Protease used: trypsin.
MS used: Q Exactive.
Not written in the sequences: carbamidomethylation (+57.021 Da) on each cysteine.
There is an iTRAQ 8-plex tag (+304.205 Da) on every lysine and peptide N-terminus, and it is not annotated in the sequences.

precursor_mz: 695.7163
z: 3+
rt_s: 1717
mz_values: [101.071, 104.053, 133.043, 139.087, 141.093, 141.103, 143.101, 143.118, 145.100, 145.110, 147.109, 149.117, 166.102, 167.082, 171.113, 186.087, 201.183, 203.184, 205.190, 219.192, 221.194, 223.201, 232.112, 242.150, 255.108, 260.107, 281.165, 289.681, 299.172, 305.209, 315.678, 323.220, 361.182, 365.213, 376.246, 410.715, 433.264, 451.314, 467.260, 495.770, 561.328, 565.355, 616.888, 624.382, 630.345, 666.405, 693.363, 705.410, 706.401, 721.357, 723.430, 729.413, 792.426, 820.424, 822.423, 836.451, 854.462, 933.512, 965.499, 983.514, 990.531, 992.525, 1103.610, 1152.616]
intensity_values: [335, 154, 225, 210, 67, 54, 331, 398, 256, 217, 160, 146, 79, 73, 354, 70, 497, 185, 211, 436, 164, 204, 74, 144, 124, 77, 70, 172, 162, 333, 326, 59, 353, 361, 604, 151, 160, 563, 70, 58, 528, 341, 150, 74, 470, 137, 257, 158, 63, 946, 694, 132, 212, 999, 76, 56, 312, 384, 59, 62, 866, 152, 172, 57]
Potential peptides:
  AGQCVIGLQMGTNK [high, 99%]
Mods: only the fixed ones
Formula: C74[13C]14H153N25[15N]2O26S2
Calculated monoisotopic mass: 2084.1332 Da
Mass error: -2.9 ppm
Matched intensity: 61%
Bonds covered: 13 of 13
Marked peaks: 451.314 (y1), 565.355 (y2), 666.405 (y3), 723.430 (y4), 854.462 (y5), 1152.616 (y8), 376.246 (b1), 433.264 (b2), 561.328 (b3), 721.357 (b4), 820.424 (b5), 933.512 (b6), 990.531 (b7), 1103.610 (b8), 705.410 (y4-H2O), 706.401 (y4-NH3), 836.451 (y5-H2O), 965.499 (y6-NH3), 693.363 (a4), 792.426 (a5), 143.118 (int. IG-CO), 171.113 (int. IG), 186.087 (int. GQ), 242.150 (int. LQ), 299.172 (int. GLQ), 101.071 (Imm-Q), 104.053 (Imm-M), 133.043 (Imm-C(cam)), 305.209 (whole tag)